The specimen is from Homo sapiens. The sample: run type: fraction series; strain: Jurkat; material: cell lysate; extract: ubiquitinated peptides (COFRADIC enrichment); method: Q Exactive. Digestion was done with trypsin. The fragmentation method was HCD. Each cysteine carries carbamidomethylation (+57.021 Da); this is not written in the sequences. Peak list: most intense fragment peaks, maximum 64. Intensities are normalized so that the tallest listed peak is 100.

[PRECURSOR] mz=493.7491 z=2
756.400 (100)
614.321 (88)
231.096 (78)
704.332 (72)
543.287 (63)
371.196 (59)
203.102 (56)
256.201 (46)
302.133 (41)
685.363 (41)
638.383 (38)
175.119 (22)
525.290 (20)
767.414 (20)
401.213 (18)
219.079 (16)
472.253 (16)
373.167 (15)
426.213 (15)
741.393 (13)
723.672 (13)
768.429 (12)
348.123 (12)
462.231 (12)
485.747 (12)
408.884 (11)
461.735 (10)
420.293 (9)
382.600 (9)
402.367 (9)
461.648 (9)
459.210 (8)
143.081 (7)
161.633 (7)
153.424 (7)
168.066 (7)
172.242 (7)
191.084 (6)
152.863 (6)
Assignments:
175.119,y1
401.213,y3
472.253,y4
543.287,y5
614.321,y6
685.363,y7
756.400,y8
231.096,b2
302.133,b3
373.167,b4
203.102,a2
143.081,internal-AA
Interpretation: TEAAAAAPQ(deam)R - 0.99
Theoretical neutral mass: 985.4829 Da
Error: +0.8 ppm
Protein match: BAG family molecular chaperone regulator 3 (BAG3, O95817)
Organism: Homo sapiens
Observed mass: 985.484 Da
Order taken from the database: T1-E2, P8-Q9